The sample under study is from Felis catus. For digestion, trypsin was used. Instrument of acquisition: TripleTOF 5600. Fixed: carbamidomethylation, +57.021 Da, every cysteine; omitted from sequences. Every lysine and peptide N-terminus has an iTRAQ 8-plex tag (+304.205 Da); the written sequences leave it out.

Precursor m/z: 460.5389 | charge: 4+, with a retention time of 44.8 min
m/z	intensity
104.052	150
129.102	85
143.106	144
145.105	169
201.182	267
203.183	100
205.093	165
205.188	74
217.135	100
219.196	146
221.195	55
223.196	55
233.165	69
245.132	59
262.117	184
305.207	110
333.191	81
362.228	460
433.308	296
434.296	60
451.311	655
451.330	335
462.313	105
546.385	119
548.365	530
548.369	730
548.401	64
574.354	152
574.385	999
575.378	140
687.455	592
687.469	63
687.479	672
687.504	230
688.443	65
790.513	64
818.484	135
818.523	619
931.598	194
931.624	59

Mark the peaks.
ion	m/z
y1	451.311
y2	548.369
b1	362.228
b3	574.385
b4	687.469
b5	818.523
b6	931.598
y1-NH3	434.296
a2	433.308
a3	546.385
a5	790.513
LM-CO internal	217.135
LM internal	245.132
FGG internal	262.117
imm. M	104.052

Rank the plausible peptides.
  GVLLMLFGGVPK | confident

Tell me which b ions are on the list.
b1, b3, b4, b5 and b6.

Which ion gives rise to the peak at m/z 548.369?
The ion at m/z 548.369 is y2, corresponding to the last 2 residues (PK), charge 1+.

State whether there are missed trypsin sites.
Zero missed sites.

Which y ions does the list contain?
y1 and y2.